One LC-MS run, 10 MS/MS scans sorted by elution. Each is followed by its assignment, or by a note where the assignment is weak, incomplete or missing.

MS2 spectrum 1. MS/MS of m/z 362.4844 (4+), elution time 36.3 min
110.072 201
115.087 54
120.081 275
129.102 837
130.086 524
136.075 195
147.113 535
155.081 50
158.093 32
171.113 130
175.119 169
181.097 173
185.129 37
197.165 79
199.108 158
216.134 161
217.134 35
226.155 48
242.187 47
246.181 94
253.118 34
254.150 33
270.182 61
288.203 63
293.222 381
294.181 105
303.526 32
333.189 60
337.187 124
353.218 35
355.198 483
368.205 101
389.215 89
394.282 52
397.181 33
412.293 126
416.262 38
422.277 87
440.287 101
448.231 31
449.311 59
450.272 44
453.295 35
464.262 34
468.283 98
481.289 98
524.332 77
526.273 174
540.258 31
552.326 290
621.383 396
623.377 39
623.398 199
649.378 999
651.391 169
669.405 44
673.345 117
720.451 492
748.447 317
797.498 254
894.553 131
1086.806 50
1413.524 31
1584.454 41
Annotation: y1-H2O (129.102); y1-NH3 (130.086); y1 (147.113); b2 (242.187); y2 (246.181); a4 (412.293); b4-H2O (422.277); b4 (440.287); y8 (797.498); y9 (894.553)
Best hit: IKPTIPGGRLPAVK [highly likely]

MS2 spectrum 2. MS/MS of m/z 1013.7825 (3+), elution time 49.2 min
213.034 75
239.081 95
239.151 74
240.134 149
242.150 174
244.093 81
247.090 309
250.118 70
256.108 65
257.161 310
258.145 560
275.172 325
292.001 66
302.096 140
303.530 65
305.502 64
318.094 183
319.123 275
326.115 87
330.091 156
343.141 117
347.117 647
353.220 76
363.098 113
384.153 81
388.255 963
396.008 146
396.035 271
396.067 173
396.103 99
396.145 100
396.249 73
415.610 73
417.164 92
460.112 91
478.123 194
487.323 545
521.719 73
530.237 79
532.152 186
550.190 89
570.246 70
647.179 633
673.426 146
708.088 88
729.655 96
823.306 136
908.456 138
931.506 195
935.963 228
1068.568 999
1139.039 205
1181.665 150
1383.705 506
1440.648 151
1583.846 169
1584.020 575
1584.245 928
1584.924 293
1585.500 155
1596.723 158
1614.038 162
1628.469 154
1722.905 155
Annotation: internal-LQ (242.150); internal-EN (244.093); y2-H2O (257.161); y2-NH3 (258.145); y2 (275.172); internal-SDD (318.094); a2 (319.123); b2 (347.117); internal-C[Carbamidomethyl]SD (363.098); y3 (388.255); internal-SDDV (417.164); internal-C[Carbamidomethyl]SDD (478.123); y4 (487.323); y6 (673.426); y8 (931.506); y17++ (935.963); y9 (1068.568); y20++ (1139.039); y10 (1181.665); y12 (1383.705)
Best hit: WC[Carbamidomethyl]SDDVENYGSTNQDSLHEESVVLQK [highly likely]

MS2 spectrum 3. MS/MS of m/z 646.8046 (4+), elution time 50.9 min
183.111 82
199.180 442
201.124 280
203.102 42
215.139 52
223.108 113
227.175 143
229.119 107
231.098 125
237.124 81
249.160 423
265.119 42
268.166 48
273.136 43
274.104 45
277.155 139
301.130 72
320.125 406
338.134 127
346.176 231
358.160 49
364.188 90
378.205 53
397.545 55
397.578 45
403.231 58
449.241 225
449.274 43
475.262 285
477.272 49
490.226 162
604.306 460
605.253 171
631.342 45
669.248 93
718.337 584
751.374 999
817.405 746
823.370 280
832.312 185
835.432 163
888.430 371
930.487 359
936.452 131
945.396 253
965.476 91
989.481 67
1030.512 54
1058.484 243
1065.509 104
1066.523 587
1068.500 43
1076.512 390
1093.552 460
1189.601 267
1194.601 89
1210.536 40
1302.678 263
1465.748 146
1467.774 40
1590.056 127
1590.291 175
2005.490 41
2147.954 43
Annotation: internal-SGE (274.104); b3-H2O (320.125); b3 (338.134); internal-SYI-H2O (346.176); internal-SYI (364.188); y5 (475.262); internal-YLLS (477.272); y6 (604.306); y7 (751.374); y8 (888.430); y9 (989.481); y10 (1076.512); y11 (1189.601); y12 (1302.678); y13 (1465.748)
Best hit: SSYISGEEEHYLLSTHFEATGAR [highly likely]

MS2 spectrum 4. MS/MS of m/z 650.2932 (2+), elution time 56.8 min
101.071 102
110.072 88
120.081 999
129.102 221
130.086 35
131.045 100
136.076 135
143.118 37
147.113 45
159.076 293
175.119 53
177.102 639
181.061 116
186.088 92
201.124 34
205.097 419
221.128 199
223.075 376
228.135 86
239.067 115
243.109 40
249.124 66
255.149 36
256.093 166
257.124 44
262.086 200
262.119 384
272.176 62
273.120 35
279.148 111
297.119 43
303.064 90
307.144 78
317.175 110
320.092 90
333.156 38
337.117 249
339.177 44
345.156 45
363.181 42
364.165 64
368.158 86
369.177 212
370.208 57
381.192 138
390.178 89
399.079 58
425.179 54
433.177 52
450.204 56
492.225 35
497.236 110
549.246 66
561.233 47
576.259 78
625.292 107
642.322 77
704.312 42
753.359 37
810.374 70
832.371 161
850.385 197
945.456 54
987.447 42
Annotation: immonium Q (101.071); immonium F (120.081); y2-CH4SO (159.076); a2 (177.102); internal-GQ (186.088); b2 (205.097); y2 (223.075); internal-LN (228.135); internal-GQG (243.109); internal-QGA (257.124); internal-NM[Oxidation] (262.086); b3 (262.119); y3-CH4SO (273.120); y3-NH3 (320.092); internal-FGQ (333.156); y3 (337.117); internal-GFGQ (390.178); y4-NH3 (433.177); y4 (450.204); y6-NH3 (561.233); b6-H2O (576.259); y8-CH4SO (642.322); b8-H2O (704.312); b10-H2O (832.371); b10 (850.385); b11-H2O (945.456)
Best hit: GFGFGQGAGALNM[Oxidation]G [highly likely]

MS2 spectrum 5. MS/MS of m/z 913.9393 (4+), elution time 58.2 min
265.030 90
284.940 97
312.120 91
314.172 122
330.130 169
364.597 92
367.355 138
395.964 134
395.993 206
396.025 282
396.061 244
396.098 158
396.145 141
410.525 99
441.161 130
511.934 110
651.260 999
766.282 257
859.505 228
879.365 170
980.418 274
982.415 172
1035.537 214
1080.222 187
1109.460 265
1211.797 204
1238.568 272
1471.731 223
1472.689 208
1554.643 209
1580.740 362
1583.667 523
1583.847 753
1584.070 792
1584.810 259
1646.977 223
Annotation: internal-AEE-H2O (312.120); b3 (314.172); internal-AEE (330.130); y5 (651.260); y6 (766.282); y7 (879.365); y8 (980.418); y9 (1109.460)
Best hit: LAEEAELGLLKDTFGPSTVQSNDKETIDSC[Carbamidomethyl]C[Carbamidomethyl]PK [about even]

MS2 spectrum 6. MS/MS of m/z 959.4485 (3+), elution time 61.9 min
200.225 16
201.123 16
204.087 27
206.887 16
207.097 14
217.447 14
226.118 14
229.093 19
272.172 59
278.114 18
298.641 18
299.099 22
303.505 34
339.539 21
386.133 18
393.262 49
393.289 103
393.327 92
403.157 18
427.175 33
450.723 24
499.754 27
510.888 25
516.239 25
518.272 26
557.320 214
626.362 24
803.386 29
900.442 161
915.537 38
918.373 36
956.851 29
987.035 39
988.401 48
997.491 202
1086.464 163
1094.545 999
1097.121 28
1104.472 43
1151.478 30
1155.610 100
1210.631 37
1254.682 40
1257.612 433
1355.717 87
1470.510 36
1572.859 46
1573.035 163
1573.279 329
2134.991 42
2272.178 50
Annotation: internal-NN (229.093); y2 (272.172); internal-SSNN (403.157); b4 (427.175); y7++ (450.723); y4 (557.320); y6 (803.386); y7 (900.442); b8 (918.373); y8 (997.491); b10-H2O (1086.464); y9 (1094.545); b10 (1104.472); y10 (1257.612)
Best hit: AMSHFETNSVSSNNIYPPPMDWVPR [highly likely]

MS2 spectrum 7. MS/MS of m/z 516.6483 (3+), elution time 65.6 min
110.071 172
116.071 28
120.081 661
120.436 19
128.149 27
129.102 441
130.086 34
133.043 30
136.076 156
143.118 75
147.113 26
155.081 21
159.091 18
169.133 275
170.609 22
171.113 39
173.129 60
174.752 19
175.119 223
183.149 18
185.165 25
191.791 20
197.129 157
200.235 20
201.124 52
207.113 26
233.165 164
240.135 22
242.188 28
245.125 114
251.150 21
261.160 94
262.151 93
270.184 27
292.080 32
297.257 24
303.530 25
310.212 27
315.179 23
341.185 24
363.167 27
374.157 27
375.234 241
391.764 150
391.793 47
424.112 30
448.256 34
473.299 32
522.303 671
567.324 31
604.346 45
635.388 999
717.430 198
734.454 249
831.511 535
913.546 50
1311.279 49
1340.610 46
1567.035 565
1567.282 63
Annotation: immonium F (120.081); internal-PV-CO (169.133); internal-IS-CO (173.129); y1 (175.119); internal-PV (197.129); internal-IS (201.124); internal-FL-CO (233.165); b2 (242.188); y2-NH3 (245.125); internal-FL (261.160); y2 (262.151); internal-LPV (310.212); internal-QSF (363.167); y3 (375.234); y4 (522.303); b5 (604.346); y5 (635.388); b6 (717.430); y6 (734.454); y7 (831.511); b8 (913.546)
Best hit: LKQSFLPVLFISR [almost certain]

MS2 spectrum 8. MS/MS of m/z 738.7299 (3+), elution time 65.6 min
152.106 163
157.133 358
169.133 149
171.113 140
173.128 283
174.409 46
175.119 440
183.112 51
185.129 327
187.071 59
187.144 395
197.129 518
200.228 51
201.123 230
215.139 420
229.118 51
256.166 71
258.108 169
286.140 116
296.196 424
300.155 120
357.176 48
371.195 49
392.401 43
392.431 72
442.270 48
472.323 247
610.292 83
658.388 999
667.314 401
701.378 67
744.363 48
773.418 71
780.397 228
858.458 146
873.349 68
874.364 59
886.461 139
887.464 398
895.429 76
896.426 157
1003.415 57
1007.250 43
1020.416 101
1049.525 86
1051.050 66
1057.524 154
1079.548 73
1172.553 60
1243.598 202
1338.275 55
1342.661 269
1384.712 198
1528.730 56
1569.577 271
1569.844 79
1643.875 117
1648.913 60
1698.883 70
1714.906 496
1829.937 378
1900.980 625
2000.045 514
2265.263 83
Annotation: internal-AL-CO (157.133); internal-VA (171.113); internal-TV-CO (173.128); y1 (175.119); internal-TV-H2O (183.112); internal-AL (185.129); internal-AD (187.071); a2 (187.144); b2-H2O (197.129); internal-TV (201.123); b2 (215.139); internal-EV (229.118); internal-ADA (258.108); internal-VAD (286.140); b3-H2O (296.196); internal-DAL (300.155); internal-VADA (357.176); internal-ADAL (371.195); y4 (472.323); y6 (658.388); y12++ (701.378); internal-PVRFED (744.363); y7 (773.418); y9 (1049.525); y19++ (1051.050); y12-NH3 (1384.712); y14 (1643.875); y15 (1714.906); y16 (1829.937); y17 (1900.980); y18 (2000.045)
Best hit: LTVADALEPVRFEDGEVVVR [almost certain]

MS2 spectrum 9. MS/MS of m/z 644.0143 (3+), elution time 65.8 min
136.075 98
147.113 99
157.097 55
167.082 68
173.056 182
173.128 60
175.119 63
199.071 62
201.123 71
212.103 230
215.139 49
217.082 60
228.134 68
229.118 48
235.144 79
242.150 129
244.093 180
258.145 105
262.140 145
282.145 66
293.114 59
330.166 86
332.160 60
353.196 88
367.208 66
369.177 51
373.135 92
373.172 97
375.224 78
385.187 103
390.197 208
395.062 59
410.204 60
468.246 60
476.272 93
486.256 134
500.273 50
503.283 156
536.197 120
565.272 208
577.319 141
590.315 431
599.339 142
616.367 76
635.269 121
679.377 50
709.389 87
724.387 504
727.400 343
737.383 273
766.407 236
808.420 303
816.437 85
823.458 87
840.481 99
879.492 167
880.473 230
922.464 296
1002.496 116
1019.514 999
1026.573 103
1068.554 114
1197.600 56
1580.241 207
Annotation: y1 (147.113); b2 (157.097); internal-LS-CO (173.128); internal-SE-H2O (199.071); internal-LS (201.123); internal-PN (212.103); internal-SE (217.082); internal-IN (228.134); internal-LQ (242.150); y2-H2O (258.145); internal-LSE (330.166); y3-NH3 (373.172); y3 (390.197); b5-H2O (468.246); b5 (486.256); y4 (503.283); y5 (590.315); b6 (599.339); b7-H2O (709.389); b7 (727.400); y6 (737.383); y7 (808.420); b8-NH3 (823.458); b8 (840.481); y8 (922.464); y9-NH3 (1002.496); y9 (1019.514)
Best hit: VGLSELQLAPNAFSINEK [almost certain]
Probable co-eluting peptide: DGAEYVVESTGVFTTIDK, charge 3, m/z 644.31; its peaks: b2 (173.056); b3 (244.093); y2 (262.140); b4 (373.135); y3 (375.224); y4 (476.272); b5 (536.197); y5 (577.319); b6 (635.269); y6 (724.387); y8 (880.473); y10 (1068.554); y11 (1197.600)

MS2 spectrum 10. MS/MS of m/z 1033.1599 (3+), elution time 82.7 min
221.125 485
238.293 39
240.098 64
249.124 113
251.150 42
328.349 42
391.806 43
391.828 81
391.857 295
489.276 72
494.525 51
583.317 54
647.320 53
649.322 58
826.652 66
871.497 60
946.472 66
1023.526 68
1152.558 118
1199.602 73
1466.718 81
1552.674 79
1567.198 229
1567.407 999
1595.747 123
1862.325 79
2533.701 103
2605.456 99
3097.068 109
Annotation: a2 (221.125); b2 (249.124); y4 (489.276); y8 (1023.526); y9 (1152.558); y12 (1466.718); y13 (1595.747)
Best hit: TFEQDFSGNIIHLESQVEEEYISNLR [about even]

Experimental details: Organism of origin: Schistosoma mansoni. Experimental condition: material: esophageal fragment; time: adult, 45 days after mouse infection. The protease here was trypsin.